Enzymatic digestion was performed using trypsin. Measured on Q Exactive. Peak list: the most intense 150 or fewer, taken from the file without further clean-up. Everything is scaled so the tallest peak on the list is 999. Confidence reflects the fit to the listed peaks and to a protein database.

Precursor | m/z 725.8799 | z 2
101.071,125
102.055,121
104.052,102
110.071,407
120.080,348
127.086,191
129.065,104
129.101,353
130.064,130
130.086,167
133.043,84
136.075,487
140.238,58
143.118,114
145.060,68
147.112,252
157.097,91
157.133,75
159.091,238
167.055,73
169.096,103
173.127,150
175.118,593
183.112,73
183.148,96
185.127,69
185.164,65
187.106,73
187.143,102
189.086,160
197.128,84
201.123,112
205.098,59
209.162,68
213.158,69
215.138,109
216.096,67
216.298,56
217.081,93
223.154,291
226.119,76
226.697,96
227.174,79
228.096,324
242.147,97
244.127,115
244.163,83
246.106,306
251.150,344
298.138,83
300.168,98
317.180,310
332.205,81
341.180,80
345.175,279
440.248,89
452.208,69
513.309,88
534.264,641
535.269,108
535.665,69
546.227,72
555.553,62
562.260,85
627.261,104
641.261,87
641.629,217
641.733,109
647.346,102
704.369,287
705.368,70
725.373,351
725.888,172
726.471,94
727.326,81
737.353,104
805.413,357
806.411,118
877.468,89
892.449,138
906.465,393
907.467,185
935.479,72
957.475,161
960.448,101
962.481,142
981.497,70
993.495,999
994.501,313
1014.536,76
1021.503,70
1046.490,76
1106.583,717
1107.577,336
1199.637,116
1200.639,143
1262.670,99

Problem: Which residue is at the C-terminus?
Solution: Arginine, i.e. R.

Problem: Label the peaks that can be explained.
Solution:
993.495 y9+
1106.583 y10+
534.264 y4+
175.118 y1+
906.465 y8+
805.413 y7+
120.080 imm(F)
1107.577 y10+ isotope
228.096 b3-H2O+
994.501 y9+ isotope
317.180 a4+
246.106 b3+
704.369 y6+
345.175 b4+
907.467 y8+ isotope
189.086 b2+
806.411 y7+ isotope
244.127 internal SGV
535.269 y4+ isotope
647.346 y5+
1262.670 y12+
440.248 b5-H2O+
1014.536 b11+
226.119 internal SGV-H2O
705.368 y6+ isotope

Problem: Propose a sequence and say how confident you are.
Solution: TSGVLSTTGIPFDR
Estimated probability: 0.99

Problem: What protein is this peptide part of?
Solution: FAT atypical cadherin 1 (FAT1, A0A8P0N9U4), residues 2051 to 2064; it is shared, with other genes numbering 9.

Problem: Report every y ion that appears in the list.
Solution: y1, y4, y5, y6, y7, y8, y9, y10 and y12.